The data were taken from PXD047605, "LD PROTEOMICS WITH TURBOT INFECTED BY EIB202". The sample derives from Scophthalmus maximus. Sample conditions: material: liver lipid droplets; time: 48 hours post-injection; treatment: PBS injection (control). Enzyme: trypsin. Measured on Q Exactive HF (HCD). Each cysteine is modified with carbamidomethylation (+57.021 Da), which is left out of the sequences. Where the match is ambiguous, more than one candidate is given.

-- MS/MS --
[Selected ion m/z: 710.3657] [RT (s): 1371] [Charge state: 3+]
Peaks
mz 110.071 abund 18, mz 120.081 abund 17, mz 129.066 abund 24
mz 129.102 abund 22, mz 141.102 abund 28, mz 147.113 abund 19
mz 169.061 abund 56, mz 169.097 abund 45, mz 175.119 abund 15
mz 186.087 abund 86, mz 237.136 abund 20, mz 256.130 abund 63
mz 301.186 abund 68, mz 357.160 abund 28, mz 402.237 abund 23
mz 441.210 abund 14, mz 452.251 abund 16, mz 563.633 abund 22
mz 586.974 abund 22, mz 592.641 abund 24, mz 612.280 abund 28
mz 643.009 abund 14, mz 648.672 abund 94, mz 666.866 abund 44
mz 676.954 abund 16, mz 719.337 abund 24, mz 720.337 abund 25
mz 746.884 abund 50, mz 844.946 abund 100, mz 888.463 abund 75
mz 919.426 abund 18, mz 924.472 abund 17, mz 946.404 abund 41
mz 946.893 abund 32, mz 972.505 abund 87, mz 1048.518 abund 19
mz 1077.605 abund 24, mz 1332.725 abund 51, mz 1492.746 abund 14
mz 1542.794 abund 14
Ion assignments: 147.113 is y1, 301.186 is y3, 402.237 is y4, 1077.605 is y11, 1332.725 is y14, 666.866 is y14 2+, 1492.746 is y15, 746.884 is y15 2+, 844.946 is y17 2+, 888.463 is y18 2+, 972.505 is y20 2+, 648.672 is y20 3+, 186.087 is b2, 441.210 is b5, 129.102 is y1-H2O, 169.061 is b2-NH3, 129.066 is int AG, 141.102 is int PA-CO, 169.097 is int PA, 256.130 is int PAS, 357.160 is int PVC, 452.251 is int PASPV, 612.280 is int PASPVC, 110.071 is H immonium
Shortlist:
1. GQPASPVCPASPTHAGIVTPGK	strong, 90%
Monoisotopic mass: 2128.0735 Da
Precursor error: +0.8 ppm
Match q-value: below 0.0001
Source protein: Cordon-bleu WH2 repeat protein like 1 (COBLL1, A0A8D3AMC3)
Position in protein: 248-269
Taxon: Scophthalmus maximus
Order not shown by the fragments: G1-Q2, P3-A4, P6-V7, P9-S11, P12-V18, P20-G21